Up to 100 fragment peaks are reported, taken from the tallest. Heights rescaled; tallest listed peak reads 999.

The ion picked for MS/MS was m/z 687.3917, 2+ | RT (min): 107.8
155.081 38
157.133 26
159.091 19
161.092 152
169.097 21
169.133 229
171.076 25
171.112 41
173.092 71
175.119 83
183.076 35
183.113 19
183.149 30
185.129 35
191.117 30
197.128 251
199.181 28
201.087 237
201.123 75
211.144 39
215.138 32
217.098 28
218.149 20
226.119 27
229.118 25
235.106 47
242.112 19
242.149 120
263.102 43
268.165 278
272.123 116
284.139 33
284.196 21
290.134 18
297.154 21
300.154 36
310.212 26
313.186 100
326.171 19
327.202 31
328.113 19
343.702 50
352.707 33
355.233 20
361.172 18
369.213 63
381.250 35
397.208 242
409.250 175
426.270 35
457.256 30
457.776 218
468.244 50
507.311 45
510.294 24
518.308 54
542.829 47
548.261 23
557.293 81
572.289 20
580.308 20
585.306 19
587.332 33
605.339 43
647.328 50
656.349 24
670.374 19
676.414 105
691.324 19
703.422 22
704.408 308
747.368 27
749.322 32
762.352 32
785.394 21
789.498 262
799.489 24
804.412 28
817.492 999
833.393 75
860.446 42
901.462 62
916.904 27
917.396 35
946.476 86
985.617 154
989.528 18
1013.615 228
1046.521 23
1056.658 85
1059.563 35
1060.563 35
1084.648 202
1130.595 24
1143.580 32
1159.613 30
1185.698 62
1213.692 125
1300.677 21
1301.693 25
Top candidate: RTFISVLPVAEAA
Reliability: 99%
Modified residues: none | Formula: C63H104N16O18 | Calculated mass: 1372.7715 Da | Organism: Ruegeria pomeroyi | Neutral mass: 1372.769 Da | Termini: one end was not made by the enzyme
Assigned peaks:
y2	161.092
internal PV-CO	169.133
internal VA	171.112
internal AE-CO	173.092
internal AE-H2O	183.076
internal IS-H2O	183.113
internal LP-CO	183.149
internal PV	197.128
internal AE	201.087
internal IS	201.123
internal LP	211.144
internal PVA	268.165
y3-H2O	272.123
y3	290.134
internal VAE	300.154
internal VLP	310.212
b6-H2O²⁺	343.702
b6²⁺	352.707
y4	361.172
internal LPVA	381.250
internal PVAE	397.208
b7²⁺	409.250
b8²⁺	457.776
internal PVAEA	468.244
b9²⁺	507.311
b4	518.308
b10²⁺	542.829
y6	557.293
b5-H2O	587.332
b5	605.339
y7	670.374
a6	676.414
b6	704.408
a7	789.498
b7-H2O	799.489
b7	817.492
a9	985.617
b9	1013.615
a10	1056.658
b10	1084.648
a11	1185.698
b11	1213.692

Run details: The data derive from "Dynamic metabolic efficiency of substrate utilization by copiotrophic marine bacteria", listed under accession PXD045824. The study's record names Alteromonas macleodii and Ruegeria pomeroyi DSS-3. The sample: strain: DSS-3; material: cells; medium: acetate. The proteins were cleaved with trypsin. MS used: Orbitrap Fusion.